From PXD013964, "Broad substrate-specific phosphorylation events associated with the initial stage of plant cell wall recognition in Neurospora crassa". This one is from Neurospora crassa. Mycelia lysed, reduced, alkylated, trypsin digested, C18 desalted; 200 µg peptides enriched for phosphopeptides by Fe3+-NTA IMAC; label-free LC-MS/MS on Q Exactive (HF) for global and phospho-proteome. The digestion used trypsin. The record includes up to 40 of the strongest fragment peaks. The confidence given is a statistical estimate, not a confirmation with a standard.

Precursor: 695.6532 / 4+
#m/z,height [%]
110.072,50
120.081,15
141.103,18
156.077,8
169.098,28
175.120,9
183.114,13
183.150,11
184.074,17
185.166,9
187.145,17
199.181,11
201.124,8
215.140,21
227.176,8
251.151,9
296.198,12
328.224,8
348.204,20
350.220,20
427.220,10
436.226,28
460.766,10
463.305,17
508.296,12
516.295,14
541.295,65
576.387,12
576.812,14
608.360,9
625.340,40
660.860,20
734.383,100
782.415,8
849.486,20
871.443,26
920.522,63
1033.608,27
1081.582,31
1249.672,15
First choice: LVHLLSADALVTLIAPAPLHPEVSFR
Certainty: very high, 99%
Modifications: none | Error: +1.5 ppm | Bonds covered: 15 of 25 | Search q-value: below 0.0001 | Measured neutral mass: 2778.584 Da | Order taken from the database: L1-H3, S6-D8, V11-T12, P18-L19, P21-E22, V23-F25
Annotated peaks: 110.072 (imm H), 120.081 (imm F), 141.103 (AP-CO internal), 169.098 (AP internal), 175.120 (y1), 183.114 (LS-H2O internal), 185.166 (a2), 187.145 (TL-CO internal), 199.181 (LL-CO internal), 201.124 (LS internal), 215.140 (TL internal), 227.176 (LL internal), 251.151 (HL internal), 328.224 (TLI internal), 348.204 (PLH internal), 350.220 (b3), 427.220 (y7-H2O++), 436.226 (y7++), 460.766 (b9++), 463.305 (b4), 508.296 (y4), 516.295 (y14+++), 541.295 (y9++), 576.387 (b5), 576.812 (y10++), 608.360 (b12-H2O++), 625.340 (y11++), 660.860 (y12++), 734.383 (y6), 849.486 (b8), 871.443 (y7), 920.522 (b9), 1033.608 (b10), 1081.582 (y9), 1249.672 (y11)